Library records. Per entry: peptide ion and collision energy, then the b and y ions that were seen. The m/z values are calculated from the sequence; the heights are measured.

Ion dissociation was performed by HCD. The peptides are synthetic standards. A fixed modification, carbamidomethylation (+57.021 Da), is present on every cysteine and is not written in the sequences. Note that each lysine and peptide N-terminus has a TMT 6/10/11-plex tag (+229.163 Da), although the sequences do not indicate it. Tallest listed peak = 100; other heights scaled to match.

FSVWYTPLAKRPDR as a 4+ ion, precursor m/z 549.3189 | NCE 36
175.119 (Intensität 49) (y(1)+)
300.857 (Intensität 1) (y(5)+++)
377.239 (Intensität 10) (b(1)+)
387.199 (Intensität 7) (y(3)+)
394.582 (Intensität 34) (y(8)+++)
428.265 (Intensität 13) (y(9)+++)
464.271 (Intensität 38) (b(2)+)
482.619 (Intensität 10) (y(10)+++)
486.301 (Intensität 2) (y(6)++)
542.843 (Intensität 3) (y(7)++)
544.646 (Intensität 12) (y(11)+++)
563.339 (Intensität 100) (b(3)+)
591.369 (Intensität 71) (y(8)++)
603.359 (Intensität 2) (b(11)+++)
606.679 (Intensität 4) (y(13)+++)
641.893 (Intensität 29) (y(9)++)
674.052 (Intensität 23) (b(13)+++)
723.425 (Intensität 35) (y(10)++)
749.418 (Intensität 81) (b(4)+)
816.465 (Intensität 15) (y(11)++)
909.515 (Intensität 6) (y(13)++)
912.482 (Intensität 22) (b(5)+)
1013.529 (Intensität 6) (b(6)+)

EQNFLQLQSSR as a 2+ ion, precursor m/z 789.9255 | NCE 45
175.119 (Intensität 62) (y(1)+)
262.151 (Intensität 16) (y(2)+)
349.183 (Intensität 13) (y(3)+)
359.213 (Intensität 67) (b(1)+)
477.242 (Intensität 10) (y(4)+)
487.271 (Intensität 42) (b(2)+)
590.326 (Intensität 11) (y(5)+)
601.314 (Intensität 100) (b(3)+)
718.384 (Intensität 7) (y(6)+)
748.383 (Intensität 50) (b(4)+)
831.468 (Intensität 7) (y(7)+)
861.467 (Intensität 21) (b(5)+)
978.537 (Intensität 3) (y(8)+)
989.525 (Intensität 9) (b(6)+)
1092.580 (Intensität 3) (y(9)+)
1220.638 (Intensität 3) (y(10)+)

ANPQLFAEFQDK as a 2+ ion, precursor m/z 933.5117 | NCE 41
301.207 (Intensität 77) (b(1)+)
376.276 (Intensität 92) (y(1)+)
415.250 (Intensität 100) (b(2)+)
491.303 (Intensität 23) (y(2)+)
512.303 (Intensität 16) (b(3)+)
619.361 (Intensität 19) (y(3)+)
640.362 (Intensität 58) (b(4)+)
753.446 (Intensität 32) (b(5)+)
766.430 (Intensität 26) (y(4)+)
895.472 (Intensität 14) (y(5)+)
900.514 (Intensität 17) (b(6)+)
966.509 (Intensität 18) (y(6)+)
971.551 (Intensität 9) (b(7)+)
1100.594 (Intensität 9) (b(8)+)
1113.578 (Intensität 14) (y(7)+)
1226.662 (Intensität 8) (y(8)+)
1247.662 (Intensität 2) (b(9)+)
1354.720 (Intensität 1) (y(9)+)
1451.773 (Intensität 6) (y(10)+)
1490.748 (Intensität 1) (b(11)+)

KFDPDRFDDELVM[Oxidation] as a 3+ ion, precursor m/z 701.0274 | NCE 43
166.053 (Intensität 50) (y(1)+)
265.122 (Intensität 10) (y(2)+)
294.218 (Intensität 5) (b(1)++)
367.752 (Intensität 3) (b(2)++)
425.265 (Intensität 100) (b(3)++)
473.792 (Intensität 1) (b(4)++)
531.305 (Intensität 13) (b(5)++)
587.428 (Intensität 8) (b(1)+)
609.356 (Intensität 1) (b(6)++)
734.497 (Intensität 2) (b(2)+)
740.403 (Intensität 7) (b(8)++)
797.917 (Intensität 29) (b(9)++)
849.523 (Intensität 48) (b(3)+)
862.438 (Intensität 8) (b(10)++)
918.980 (Intensität 1) (b(11)++)
1061.603 (Intensität 3) (b(5)+)

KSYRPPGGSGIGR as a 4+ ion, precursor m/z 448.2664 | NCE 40
175.119 (Intensität 100) (y(1)+)
232.140 (Intensität 15) (y(2)+)
294.218 (Intensität 8) (b(1)++)
337.734 (Intensität 26) (b(2)++)
345.224 (Intensität 5) (y(3)+)
350.690 (Intensität 14) (y(8)++)
399.217 (Intensität 17) (y(9)++)
402.246 (Intensität 15) (y(4)+)
419.265 (Intensität 27) (b(3)++)
463.607 (Intensität 7) (b(9)+++)
477.267 (Intensität 2) (y(10)++)
482.614 (Intensität 13) (b(10)+++)
497.316 (Intensität 3) (b(4)++)
539.316 (Intensität 12) (b(12)+++)
546.299 (Intensität 31) (y(6)+)
558.799 (Intensität 5) (y(11)++)
602.315 (Intensität 13) (y(12)++)
603.321 (Intensität 44) (y(7)+)
694.906 (Intensität 5) (b(9)++)
700.374 (Intensität 43) (y(8)+)
723.417 (Intensität 16) (b(10)++)
797.426 (Intensität 41) (y(9)+)

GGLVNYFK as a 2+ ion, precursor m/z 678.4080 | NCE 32
287.192 (Intensität 21) (b(1)+)
344.213 (Intensität 21) (b(2)+)
376.276 (Intensität 67) (y(1)+)
457.297 (Intensität 64) (b(3)+)
523.344 (Intensität 51) (y(2)+)
556.366 (Intensität 65) (b(4)+)
670.409 (Intensität 100) (b(5)+)
686.407 (Intensität 37) (y(3)+)
800.450 (Intensität 65) (y(4)+)
833.472 (Intensität 37) (b(6)+)
899.519 (Intensität 35) (y(5)+)
980.540 (Intensität 22) (b(7)+)
1012.603 (Intensität 5) (y(6)+)
1069.624 (Intensität 12) (y(7)+)

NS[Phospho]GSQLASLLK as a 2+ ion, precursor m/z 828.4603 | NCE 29
344.213 (Intensität 30) (b(1)+)
376.276 (Intensität 100) (y(1)+)
489.360 (Intensität 41) (y(2)+)
511.211 (Intensität 32) (b(2)+)
602.444 (Intensität 21) (y(3)+)
655.265 (Intensität 8) (b(4)+)
689.476 (Intensität 34) (y(4)+)
760.513 (Intensität 41) (y(5)+)
783.324 (Intensität 8) (b(5)+)
873.597 (Intensität 20) (y(6)+)
896.408 (Intensität 18) (b(6)+)
967.445 (Intensität 13) (b(7)+)
1001.656 (Intensität 12) (y(7)+)
1088.688 (Intensität 8) (y(8)+)
1145.709 (Intensität 39) (y(9)+)
1280.645 (Intensität 8) (b(10)+)